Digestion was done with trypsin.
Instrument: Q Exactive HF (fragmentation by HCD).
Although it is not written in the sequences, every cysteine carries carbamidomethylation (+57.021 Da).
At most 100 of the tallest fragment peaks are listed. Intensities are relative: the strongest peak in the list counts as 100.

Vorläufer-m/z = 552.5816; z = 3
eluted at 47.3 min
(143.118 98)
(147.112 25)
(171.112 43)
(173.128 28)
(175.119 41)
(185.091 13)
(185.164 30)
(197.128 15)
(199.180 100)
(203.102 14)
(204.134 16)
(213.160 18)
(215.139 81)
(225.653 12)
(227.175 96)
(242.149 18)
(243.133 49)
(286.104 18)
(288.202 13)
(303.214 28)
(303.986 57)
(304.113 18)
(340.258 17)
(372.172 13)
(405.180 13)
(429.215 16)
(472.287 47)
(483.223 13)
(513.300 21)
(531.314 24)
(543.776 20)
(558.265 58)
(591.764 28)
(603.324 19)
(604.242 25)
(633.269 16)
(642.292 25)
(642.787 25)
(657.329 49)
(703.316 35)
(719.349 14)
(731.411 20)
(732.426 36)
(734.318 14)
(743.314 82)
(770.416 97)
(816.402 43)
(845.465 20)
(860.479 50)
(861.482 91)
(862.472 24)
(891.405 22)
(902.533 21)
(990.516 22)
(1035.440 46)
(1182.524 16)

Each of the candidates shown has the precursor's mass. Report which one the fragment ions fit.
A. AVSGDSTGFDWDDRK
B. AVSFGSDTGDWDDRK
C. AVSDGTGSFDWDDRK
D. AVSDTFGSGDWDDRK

D
Matched ions (b and y): 5 for A, 6 for B, 6 for C and 10 for D.

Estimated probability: 0.99
Annotated peaks:
143.118  a2
147.112  y1
171.112  b2
286.104  SDT-H2O internal
303.214  y2
304.113  SDT internal
591.764  y10^2
633.269  y11-H2O^2
642.292  y11^2
642.787  y11^2 M+1
719.349  y5
734.318  y13-H2O^2
743.314  y13^2
891.405  y7
1035.440  y9
1182.524  y10